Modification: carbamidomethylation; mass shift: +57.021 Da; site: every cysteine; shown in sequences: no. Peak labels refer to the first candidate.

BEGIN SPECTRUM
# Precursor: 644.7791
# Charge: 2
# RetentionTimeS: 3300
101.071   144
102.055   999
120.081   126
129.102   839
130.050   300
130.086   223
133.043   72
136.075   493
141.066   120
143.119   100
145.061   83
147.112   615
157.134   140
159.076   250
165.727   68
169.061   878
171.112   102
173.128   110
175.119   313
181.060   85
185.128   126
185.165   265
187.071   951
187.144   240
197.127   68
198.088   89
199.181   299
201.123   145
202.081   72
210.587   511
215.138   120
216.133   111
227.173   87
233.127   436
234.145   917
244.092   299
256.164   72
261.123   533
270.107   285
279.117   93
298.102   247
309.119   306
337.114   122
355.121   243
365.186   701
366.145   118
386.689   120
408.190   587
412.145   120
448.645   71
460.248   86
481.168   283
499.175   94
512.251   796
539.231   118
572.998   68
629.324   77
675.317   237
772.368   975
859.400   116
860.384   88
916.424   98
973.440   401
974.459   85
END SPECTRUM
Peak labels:
102.055: a1
120.081: imm. F
129.102: y1-H2O
130.086: y1-NH3
136.075: imm. Y
145.061: GS internal
147.112: y1
159.076: a2
169.061: b2-H2O
187.071: b2
202.081: GGS internal
216.133: y2-H2O
233.127: PY-CO internal
234.145: y2
244.092: GEG internal
261.123: PY internal
279.117: FM internal
298.102: b3-H2O
355.121: b4-H2O
365.186: y3
366.145: FMS internal
386.689: y6 2+
408.190: PYF internal
412.145: b5-H2O
499.175: b6-H2O
512.251: y4
539.231: PYFM internal
675.317: y5
772.368: y6
859.400: y7
916.424: y8
973.440: y9
Proposed peptide: EGEGGSPYFMSK, 0.99
Modifications: none; Molecular formula: C56H81N13O20S; Intensity explained: 72%; Cleavages seen: 10 of 11; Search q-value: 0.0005; Neutral mass: 1287.544 Da; Stretches of unproven order: E1-G2

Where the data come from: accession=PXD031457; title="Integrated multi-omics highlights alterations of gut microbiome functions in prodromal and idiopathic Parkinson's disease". Experimental condition: organism: human gut metagenome; material: feces; clinical group: idiopathic REM sleep behaviour disorder. The peptides come from proteins digested with trypsin. Instrument of acquisition: Q Exactive HF.